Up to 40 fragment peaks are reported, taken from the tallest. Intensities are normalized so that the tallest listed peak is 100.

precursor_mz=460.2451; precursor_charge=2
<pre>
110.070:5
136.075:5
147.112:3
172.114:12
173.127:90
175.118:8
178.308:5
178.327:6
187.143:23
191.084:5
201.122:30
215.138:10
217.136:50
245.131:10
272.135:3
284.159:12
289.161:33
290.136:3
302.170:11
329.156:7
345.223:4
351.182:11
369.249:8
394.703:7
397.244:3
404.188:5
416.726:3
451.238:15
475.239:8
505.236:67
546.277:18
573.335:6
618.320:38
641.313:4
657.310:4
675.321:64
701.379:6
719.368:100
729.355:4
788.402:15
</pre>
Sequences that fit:
* VTTLSADGR [high]
Modifications: none
Share of listed intensity explained: 59%
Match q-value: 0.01
Stretches of unproven order: V1-T2, S5-G8
Ion assignments:
ion	m/z
y1	175.118
y5	505.236
y6	618.320
y7	719.368
b2	201.122
b3	302.170
y3-H2O	329.156
y7-H2O^2	351.182
b3-H2O	284.159
b4-H2O	397.244
a2	173.127
prec-H2O^2	451.238
int. TL-CO	187.143
int. TL	215.138

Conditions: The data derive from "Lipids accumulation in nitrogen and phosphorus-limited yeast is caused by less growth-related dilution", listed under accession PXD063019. The study covers Yarrowia lipolytica and Rhodotorula toruloides. Experimental condition: strain: IFO0880; material: cells; method: label-free data-dependent acquisition, Orbitrap Fusion Lumos. The enzyme used for digestion was trypsin. The method of fragmentation was HCD.